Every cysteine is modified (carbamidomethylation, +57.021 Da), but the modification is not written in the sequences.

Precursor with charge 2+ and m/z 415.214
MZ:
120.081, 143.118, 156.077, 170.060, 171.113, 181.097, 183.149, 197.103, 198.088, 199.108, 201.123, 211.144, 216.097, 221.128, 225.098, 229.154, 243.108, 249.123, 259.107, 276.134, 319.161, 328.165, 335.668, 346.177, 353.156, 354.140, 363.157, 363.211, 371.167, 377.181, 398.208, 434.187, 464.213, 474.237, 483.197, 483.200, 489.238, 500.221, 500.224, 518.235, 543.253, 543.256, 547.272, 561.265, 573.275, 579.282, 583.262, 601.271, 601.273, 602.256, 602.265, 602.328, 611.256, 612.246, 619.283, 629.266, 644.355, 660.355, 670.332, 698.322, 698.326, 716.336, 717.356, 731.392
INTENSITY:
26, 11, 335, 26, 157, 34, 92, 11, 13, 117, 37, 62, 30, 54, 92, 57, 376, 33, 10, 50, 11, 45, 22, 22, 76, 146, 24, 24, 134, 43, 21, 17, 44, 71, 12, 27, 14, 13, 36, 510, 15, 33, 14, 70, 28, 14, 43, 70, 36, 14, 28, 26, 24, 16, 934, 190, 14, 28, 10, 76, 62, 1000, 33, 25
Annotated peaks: 120.081 imm. F | 156.077 y1 | 171.113 int. PT-CO | 181.097 int. PT-H2O | 183.149 a2 | 198.088 int. QS-H2O | 199.108 int. PT | 211.144 b2 | 216.097 int. QS | 221.128 int. TF-CO | 225.098 y2-H2O | 243.108 y2 | 249.123 int. TF | 276.134 int. FQ | 328.165 int. PTF-H2O | 346.177 int. PTF | 353.156 y3-H2O | 354.140 y3-NH3 | 371.167 y3 | 377.181 int. TFQ | 464.213 int. TFQS | 474.237 int. PTFQ | 500.224 y4-H2O | 518.235 y4 | 561.265 int. PTFQS | 601.273 y5-H2O | 602.256 y5-NH3 | 619.283 y5 | 698.326 y6-H2O | 716.336 y6
Call: LPTFQSH, 99%
Calculated mass: 828.4130 Da | Bond coverage: 6 of 6 | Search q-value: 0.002

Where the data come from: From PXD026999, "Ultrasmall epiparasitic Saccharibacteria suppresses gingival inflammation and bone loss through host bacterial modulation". Species: Schaalia odontolytica. Conditions of this sample: material: cell wall; medium: brain heart infusion (BHI) broth; time: 24 h growth; extract: mutanolysin-released cell wall proteins. Cleaved with trypsin. MS used: Orbitrap Fusion.